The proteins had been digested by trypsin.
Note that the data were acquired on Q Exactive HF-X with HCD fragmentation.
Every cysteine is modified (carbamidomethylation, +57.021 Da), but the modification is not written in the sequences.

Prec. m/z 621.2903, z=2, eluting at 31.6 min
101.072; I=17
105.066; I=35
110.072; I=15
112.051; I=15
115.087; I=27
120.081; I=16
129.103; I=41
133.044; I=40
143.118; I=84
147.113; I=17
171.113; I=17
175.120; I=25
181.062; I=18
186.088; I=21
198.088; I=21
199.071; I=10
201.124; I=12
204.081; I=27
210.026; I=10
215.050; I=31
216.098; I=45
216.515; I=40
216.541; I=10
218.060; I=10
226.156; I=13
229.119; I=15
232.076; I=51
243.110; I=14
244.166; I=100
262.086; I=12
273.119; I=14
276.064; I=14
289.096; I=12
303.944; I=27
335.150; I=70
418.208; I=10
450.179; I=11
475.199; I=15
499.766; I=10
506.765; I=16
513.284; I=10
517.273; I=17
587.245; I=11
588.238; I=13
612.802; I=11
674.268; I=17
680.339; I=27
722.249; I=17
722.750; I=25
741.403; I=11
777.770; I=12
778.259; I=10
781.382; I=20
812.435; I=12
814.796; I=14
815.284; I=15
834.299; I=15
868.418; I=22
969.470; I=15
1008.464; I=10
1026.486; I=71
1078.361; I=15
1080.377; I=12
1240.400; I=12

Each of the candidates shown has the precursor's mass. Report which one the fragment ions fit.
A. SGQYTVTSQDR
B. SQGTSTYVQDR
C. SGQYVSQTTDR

Answer: B

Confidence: 99%
Peaks accounted for: 101.07 [imm(Q)]; 175.12 [y1]; 198.09 [b2-18]; 199.07 [b2-17]; 216.10 [b2]; 273.12 [b3]; 418.21 [y3]; 517.27 [y4]; 680.34 [y5]; 781.38 [y6]; 868.42 [y7]; 969.47 [y8]; 1008.46 [y9-18]; 1026.49 [y9]
Probable co-eluting peptide: ACGQGFCDECSHDCR, 3+, precursor 620.22. Ions: 232.08 [b2]; 289.10 [b3]; 335.15 [y2]; 450.18 [y3]; 674.27 [y5]; 834.30 [y6]